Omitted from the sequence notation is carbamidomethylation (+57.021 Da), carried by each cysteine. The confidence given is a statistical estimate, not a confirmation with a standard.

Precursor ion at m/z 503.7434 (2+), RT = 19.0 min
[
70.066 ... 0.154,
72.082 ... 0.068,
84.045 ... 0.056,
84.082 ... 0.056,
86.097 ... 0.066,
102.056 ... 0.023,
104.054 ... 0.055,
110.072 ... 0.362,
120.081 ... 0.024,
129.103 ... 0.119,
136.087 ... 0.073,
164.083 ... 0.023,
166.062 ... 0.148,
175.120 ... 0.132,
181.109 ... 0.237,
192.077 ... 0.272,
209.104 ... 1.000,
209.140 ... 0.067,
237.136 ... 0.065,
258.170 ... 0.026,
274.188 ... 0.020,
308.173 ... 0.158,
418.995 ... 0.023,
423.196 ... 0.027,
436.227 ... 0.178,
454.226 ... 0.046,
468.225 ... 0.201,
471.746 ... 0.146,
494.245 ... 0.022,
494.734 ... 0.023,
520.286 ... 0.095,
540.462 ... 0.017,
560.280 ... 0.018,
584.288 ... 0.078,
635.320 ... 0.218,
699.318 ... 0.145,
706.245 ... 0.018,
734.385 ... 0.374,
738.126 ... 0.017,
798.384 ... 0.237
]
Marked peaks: 175.120 y1 +R; 274.188 y2 +V; 584.288 y4 +M(ox)Y; 699.318 y5 +D; 798.384 y6 +V; 468.225 y7^2 +H; 209.104 b2 +AH; 308.173 b3 +V; 423.196 b4 +D; 520.286 y4-CH4SO; 635.320 y5-CH4SO; 734.385 y6-CH4SO; 436.227 y7-CH4SO^2; 181.109 a2; 471.746 parent-CH4SO^2; 494.734 parent-H2O^2; 209.140 internal HV-CO; 237.136 internal HV; 72.082 V immonium; 104.054 M immonium; 110.072 H immonium
Interpretation: AHVDM(ox)YVR, probability 0.99
Modifications: oxidation on M5
Molecular formula: C43H67N13O13S
Mass error: +2.0 ppm
Backbone bonds with an ion: 6 of 7
Taxon: Homo sapiens

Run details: Sample origin: Homo sapiens. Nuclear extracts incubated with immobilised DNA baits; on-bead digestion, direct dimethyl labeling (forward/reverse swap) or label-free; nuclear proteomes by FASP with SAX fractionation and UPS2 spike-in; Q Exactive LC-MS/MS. Sample conditions: treatment: SP1 motif DNA; method: label-free; reduction/alkylation: TCEP and MMTS. Digestion of the proteins employed trypsin. Peptides were fragmented with HCD.